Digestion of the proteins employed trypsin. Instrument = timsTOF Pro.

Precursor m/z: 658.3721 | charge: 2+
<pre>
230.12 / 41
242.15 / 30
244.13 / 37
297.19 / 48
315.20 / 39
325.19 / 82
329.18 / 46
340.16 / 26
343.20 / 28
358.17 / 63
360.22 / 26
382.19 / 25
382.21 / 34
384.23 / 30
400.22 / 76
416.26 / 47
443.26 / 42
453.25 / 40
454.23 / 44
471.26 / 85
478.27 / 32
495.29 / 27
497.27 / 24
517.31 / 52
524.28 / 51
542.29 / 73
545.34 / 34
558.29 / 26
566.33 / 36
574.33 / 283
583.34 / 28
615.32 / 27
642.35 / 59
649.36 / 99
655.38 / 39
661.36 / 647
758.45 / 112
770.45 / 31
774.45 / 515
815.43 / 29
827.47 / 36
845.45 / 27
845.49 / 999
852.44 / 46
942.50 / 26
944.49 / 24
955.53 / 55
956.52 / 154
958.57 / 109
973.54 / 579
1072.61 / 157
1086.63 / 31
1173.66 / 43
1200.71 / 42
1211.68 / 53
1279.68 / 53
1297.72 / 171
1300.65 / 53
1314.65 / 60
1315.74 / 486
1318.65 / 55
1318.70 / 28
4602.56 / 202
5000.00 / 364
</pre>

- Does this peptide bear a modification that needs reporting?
  No.

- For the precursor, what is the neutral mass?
  The m/z less the proton mass (1.00728), all multiplied by 2, is 1314.730 Da.

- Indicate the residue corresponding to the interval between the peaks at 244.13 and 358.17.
  A gap of 114.04 fits asparagine (N), residue mass 114.04.

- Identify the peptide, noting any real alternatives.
  DKNISVNGLLSR
Estimated confidence: 99%

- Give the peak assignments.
  b2+ = 244.13, b6++ = 329.18, b3-H2O+ = 340.16, b3+ = 358.17, internal-VNGL = 384.23, a4+ = 443.26, b4-H2O+ = 453.25, b4-NH3+ = 454.23, b4+ = 471.26, y5+ = 545.34, b5+ = 558.29, y6-NH3+ = 642.35, prec-H2O++ = 649.36, y7+ = 758.45, y8-H2O+ = 827.47, y8+ = 845.49, y9+ = 958.57, y10+ = 1072.61, y11+ = 1200.71, prec+ = 1315.74

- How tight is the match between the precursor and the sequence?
  The calculated value is m/z 658.3701, and the resulting error is +3.1 ppm.